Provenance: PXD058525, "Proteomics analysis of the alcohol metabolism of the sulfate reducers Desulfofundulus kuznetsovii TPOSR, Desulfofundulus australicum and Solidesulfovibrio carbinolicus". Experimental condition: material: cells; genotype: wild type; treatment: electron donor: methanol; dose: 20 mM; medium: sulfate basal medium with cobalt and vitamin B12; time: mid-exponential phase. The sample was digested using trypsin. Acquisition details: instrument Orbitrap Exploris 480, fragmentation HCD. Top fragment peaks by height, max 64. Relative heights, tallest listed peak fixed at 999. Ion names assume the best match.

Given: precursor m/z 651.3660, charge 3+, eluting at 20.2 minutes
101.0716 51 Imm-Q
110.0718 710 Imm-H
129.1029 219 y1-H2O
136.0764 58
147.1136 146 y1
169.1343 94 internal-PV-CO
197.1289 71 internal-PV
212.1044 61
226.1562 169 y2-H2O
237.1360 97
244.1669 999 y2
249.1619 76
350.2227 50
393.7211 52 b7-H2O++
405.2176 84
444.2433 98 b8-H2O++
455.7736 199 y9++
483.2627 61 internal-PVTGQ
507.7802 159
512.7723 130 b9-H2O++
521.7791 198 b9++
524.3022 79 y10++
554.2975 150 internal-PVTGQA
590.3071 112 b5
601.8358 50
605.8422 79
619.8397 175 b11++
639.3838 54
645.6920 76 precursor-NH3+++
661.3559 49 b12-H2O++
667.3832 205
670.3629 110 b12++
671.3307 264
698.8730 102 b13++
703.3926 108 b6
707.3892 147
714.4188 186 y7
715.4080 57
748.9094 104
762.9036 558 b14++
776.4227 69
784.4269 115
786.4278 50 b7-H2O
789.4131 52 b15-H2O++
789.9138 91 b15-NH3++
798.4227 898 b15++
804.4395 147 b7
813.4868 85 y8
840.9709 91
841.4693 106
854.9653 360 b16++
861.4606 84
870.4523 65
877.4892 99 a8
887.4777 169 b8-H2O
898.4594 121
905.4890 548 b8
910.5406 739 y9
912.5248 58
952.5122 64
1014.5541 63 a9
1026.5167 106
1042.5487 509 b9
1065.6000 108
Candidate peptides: {"RFTNALTTHPVTGQALPK": "high"}
Molecular formula: C87H142N26O25; Monoisotopic mass: 1951.0639 Da; Bond coverage: 13 of 17; Observed mass: 1951.076 Da; Order taken from the database: R1-A5
Looks chimeric with: LYQVQPHFDR/2 at m/z 651.84, with b3 405.2176, y5 671.3307, y7 898.4594, y8 1026.5167